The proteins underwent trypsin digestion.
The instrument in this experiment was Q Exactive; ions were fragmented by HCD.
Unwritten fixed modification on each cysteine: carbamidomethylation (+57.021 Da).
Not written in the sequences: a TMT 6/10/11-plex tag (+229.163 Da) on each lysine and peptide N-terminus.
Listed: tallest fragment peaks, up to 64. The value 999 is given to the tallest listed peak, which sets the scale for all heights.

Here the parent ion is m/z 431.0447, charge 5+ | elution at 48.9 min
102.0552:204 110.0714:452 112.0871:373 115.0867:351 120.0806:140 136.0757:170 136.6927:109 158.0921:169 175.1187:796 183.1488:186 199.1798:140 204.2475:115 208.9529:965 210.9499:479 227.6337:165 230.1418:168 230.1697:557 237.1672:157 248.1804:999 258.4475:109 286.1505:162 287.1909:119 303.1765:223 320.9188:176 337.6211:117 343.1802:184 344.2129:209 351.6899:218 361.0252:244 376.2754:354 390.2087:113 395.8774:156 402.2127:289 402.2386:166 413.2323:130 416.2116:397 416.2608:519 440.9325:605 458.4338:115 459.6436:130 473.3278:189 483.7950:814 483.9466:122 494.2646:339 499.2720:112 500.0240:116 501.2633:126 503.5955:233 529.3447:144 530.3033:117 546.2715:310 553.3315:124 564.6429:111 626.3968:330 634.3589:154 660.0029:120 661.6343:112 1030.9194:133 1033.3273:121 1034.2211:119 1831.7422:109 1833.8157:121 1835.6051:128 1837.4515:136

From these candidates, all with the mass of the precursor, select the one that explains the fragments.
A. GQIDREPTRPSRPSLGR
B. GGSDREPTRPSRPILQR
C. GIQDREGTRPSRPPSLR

Answer: B (GGSDREPTRPSRPILQR). Counting the matched b and y ions gives 2 for A, 14 for B and 2 for C.

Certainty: 99%
Annotation: 102.0552: Imm-E; 112.0871: Imm-R-NH3; 158.0921: y1-NH3; 175.1187: y1; 230.1697: whole tag; 286.1505: y2-NH3; 287.1909: b1; 303.1765: y2; 343.1802: b5-NH3 2+; 344.2129: b2; 351.6899: b5 2+; 395.8774: b9 3+; 413.2323: b3-H2O; 416.2116: b6 2+; 416.2608: y3; 440.9325: y11 3+; 483.7950: y8 2+; 483.9466: y12 3+; 529.3447: y4; 546.2715: b4; 553.3315: y9-NH3 2+; 626.3968: y5